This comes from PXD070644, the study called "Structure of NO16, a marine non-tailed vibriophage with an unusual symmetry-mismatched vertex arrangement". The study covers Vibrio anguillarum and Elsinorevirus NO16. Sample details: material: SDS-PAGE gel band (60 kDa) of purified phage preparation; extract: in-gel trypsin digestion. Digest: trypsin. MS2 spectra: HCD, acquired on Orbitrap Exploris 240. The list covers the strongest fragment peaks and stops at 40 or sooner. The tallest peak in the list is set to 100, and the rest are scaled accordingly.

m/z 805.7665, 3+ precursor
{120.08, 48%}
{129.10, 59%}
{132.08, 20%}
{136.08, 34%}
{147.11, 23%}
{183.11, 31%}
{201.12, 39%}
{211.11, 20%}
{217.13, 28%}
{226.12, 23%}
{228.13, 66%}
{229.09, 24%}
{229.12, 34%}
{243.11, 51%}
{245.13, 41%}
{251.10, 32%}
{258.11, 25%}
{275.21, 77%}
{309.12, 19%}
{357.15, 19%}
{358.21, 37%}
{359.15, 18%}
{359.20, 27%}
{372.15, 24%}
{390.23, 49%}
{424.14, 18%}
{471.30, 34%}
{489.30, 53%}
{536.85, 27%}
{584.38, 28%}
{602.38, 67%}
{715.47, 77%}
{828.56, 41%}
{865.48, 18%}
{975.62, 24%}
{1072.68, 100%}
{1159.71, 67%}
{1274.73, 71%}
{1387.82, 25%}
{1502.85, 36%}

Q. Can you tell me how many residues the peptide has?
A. 22 residues long.

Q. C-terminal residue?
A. It is lysine (K).

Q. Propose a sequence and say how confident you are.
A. INNQEAGSVDLDSPFILLVDKK (near certain)

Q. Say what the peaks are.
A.
147.11 y1+
275.21 y2+
390.23 y3+
489.30 y4+
602.38 y5+
715.47 y6+
828.56 y7+
975.62 y8+
1072.68 y9+
536.85 y9++
1159.71 y10+
1274.73 y11+
1387.82 y12+
1502.85 y13+
228.13 b2+
129.10 y1-H2O+
471.30 y4-H2O+
584.38 y5-H2O+
211.11 b2-NH3+
201.12 int. DL-CO
217.13 int. PF-CO
229.09 int. NN
229.12 int. DL
243.11 int. NQ
245.13 int. PF
258.11 int. QE
357.15 int. NNQ
358.21 int. PFI
359.15 int. GSVD
372.15 int. NQE
120.08 imm. F

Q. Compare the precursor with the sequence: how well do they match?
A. The calculated value is m/z 805.7637, and the resulting error is +3.5 ppm.

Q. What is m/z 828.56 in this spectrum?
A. Peak at m/z 828.56, assigned y7+: the last 7 residues (ILLVDKK), charge 1+.

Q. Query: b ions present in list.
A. b2.

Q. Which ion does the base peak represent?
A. m/z 1072.68 is labelled y9+, which refers to the last 9 residues (PFILLVDKK), charge 1+.